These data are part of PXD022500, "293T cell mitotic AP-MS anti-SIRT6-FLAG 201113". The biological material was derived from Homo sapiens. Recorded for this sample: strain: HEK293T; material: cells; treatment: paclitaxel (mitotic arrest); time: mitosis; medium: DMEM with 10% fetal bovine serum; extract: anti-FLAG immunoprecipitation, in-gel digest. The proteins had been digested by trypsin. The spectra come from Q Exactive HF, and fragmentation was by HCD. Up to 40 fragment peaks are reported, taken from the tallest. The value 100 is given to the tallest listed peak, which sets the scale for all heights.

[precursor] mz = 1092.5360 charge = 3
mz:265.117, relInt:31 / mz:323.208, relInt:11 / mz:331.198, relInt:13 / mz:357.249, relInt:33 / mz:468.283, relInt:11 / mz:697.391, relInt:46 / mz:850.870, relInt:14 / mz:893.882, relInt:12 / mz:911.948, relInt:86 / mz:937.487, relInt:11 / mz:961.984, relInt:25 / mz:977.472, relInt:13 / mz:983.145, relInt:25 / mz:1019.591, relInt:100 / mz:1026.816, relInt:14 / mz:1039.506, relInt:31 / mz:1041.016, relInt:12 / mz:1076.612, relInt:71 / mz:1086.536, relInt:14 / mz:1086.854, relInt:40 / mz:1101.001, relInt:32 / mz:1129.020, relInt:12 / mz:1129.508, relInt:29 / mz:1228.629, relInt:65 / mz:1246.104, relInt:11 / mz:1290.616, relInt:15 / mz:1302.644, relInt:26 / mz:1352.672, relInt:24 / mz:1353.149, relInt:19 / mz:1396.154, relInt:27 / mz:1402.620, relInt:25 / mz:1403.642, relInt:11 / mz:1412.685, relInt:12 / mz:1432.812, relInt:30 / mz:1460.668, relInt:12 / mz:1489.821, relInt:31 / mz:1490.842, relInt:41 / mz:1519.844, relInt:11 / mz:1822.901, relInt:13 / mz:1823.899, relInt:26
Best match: SLENETLNKEEDC(+57.02)H(+57.02)SPTSKPPKPDQPLK
Match confidence: unlikely
Other contenders: SLENETLNKEEDC(+57.02)HSPTSK(+57.02)PPKPDQPLK [unlikely]
Neutral mass: 3274.586 Da
Matched peaks, taking the likeliest candidate:
mz:265.117, relInt:31, ann:none / mz:323.208, relInt:11, ann:int KPP / mz:331.198, relInt:13, ann:none / mz:357.249, relInt:33, ann:y3 / mz:468.283, relInt:11, ann:y4-NH3 / mz:697.391, relInt:46, ann:y6 / mz:850.870, relInt:14, ann:none / mz:893.882, relInt:12, ann:none / mz:911.948, relInt:86, ann:none / mz:937.487, relInt:11, ann:y16++ / mz:961.984, relInt:25, ann:none / mz:977.472, relInt:13, ann:none / mz:983.145, relInt:25, ann:none / mz:1019.591, relInt:100, ann:y9 / mz:1026.816, relInt:14, ann:none / mz:1039.506, relInt:31, ann:none / mz:1041.016, relInt:12, ann:none / mz:1076.612, relInt:71, ann:none / mz:1086.536, relInt:14, ann:p-H2O+++ / mz:1086.854, relInt:40, ann:p-NH3+++ / mz:1101.001, relInt:32, ann:none / mz:1129.020, relInt:12, ann:b19++ / mz:1129.508, relInt:29, ann:none / mz:1228.629, relInt:65, ann:none / mz:1246.104, relInt:11, ann:none / mz:1290.616, relInt:15, ann:none / mz:1302.644, relInt:26, ann:none / mz:1352.672, relInt:24, ann:none / mz:1353.149, relInt:19, ann:none / mz:1396.154, relInt:27, ann:b24++ / mz:1402.620, relInt:25, ann:b12 / mz:1403.642, relInt:11, ann:none / mz:1412.685, relInt:12, ann:none / mz:1432.812, relInt:30, ann:y13 / mz:1460.668, relInt:12, ann:none / mz:1489.821, relInt:31, ann:none / mz:1490.842, relInt:41, ann:none / mz:1519.844, relInt:11, ann:y14 / mz:1822.901, relInt:13, ann:none / mz:1823.899, relInt:26, ann:none